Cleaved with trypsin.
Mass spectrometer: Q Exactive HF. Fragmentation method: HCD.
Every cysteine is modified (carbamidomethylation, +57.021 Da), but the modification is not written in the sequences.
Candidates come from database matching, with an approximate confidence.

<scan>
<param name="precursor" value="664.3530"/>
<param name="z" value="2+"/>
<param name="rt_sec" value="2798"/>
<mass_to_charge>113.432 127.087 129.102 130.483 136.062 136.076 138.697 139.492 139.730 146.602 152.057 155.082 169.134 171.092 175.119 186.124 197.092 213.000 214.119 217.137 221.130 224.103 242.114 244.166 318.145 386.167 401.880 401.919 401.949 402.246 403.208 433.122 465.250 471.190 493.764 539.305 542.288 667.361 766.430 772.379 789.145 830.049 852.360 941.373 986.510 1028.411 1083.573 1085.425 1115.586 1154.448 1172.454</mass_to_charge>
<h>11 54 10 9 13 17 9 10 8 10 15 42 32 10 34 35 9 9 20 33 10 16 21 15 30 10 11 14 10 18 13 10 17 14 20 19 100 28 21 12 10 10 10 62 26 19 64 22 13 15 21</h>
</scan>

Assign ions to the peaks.
y1 +R 175.119 | y4 +GGI 402.246 | y5 +H 539.305 | y6 +Q 667.361 | y7 +V 766.430 | y8(2+) +Y 465.250 | y9 +G 986.510 | y9(2+) 493.764 | y10 +P 1083.573 | y10(2+) 542.288 | b7-NH3 772.379 | a2 217.137 | internal PGY 318.145 | Imm-Y 136.076

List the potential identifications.
IMPGYVQHGGIR
P(correct): 0.99

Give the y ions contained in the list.
y1, y4, y5, y6, y7, y8, y9 and y10.